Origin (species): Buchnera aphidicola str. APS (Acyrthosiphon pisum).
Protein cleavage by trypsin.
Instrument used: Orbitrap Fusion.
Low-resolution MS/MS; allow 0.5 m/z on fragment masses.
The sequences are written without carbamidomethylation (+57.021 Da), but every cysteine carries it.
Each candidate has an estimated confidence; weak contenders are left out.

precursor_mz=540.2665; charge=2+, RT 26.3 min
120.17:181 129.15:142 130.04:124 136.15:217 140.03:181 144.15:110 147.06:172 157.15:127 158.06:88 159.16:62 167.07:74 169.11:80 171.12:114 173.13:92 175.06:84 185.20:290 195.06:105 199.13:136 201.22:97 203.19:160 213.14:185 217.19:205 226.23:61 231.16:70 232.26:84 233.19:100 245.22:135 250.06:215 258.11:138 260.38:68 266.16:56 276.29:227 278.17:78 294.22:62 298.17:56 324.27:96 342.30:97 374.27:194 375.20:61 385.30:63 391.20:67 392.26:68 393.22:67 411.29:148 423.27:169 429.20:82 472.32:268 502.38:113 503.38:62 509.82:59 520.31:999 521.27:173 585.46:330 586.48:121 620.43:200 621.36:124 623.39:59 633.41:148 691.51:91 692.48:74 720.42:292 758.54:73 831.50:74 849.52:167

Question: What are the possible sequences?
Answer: ETESLPFEK (0.99)

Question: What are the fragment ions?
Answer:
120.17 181 Imm-F
129.15 142 y1-H2O+
130.04 124 ?
136.15 217 ?
140.03 181 ?
144.15 110 ?
147.06 172 y1+
157.15 127 ?
158.06 88 ?
159.16 62 ?
167.07 74 ?
169.11 80 ?
171.12 114 ?
173.13 92 ?
175.06 84 ?
185.20 290 ?
195.06 105 ?
199.13 136 ?
201.22 97 ?
203.19 160 a2+
213.14 185 b2-H2O+
217.19 205 ?
226.23 61 ?
231.16 70 b2+
232.26 84 ?
233.19 100 ?
245.22 135 ?
250.06 215 ?
258.11 138 ?
260.38 68 ?
266.16 56 ?
276.29 227 y2+
278.17 78 ?
294.22 62 ?
298.17 56 ?
324.27 96 ?
342.30 97 ?
374.27 194 ?
375.20 61 ?
385.30 63 ?
391.20 67 ?
392.26 68 ?
393.22 67 ?
411.29 148 ?
423.27 169 y3+
429.20 82 b4-H2O+
472.32 268 ?
502.38 113 ?
503.38 62 ?
509.82 59 ?
520.31 999 y4+
521.27 173 y4+ isotope
585.46 330 ?
586.48 121 ?
620.43 200 ?
621.36 124 ?
623.39 59 ?
633.41 148 y5+
691.51 91 ?
692.48 74 ?
720.42 292 y6+
758.54 73 ?
831.50 74 y7-H2O+
849.52 167 y7+

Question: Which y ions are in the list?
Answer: y1, y2, y3, y4, y5, y6 and y7.

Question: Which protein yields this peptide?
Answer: Flagellar biosynthesis protein FlhA (flhA, P57335), residues 448 to 456.

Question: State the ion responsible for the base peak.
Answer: m/z 520.31 represents y4+, namely the last 4 residues (PFEK), charge 1+.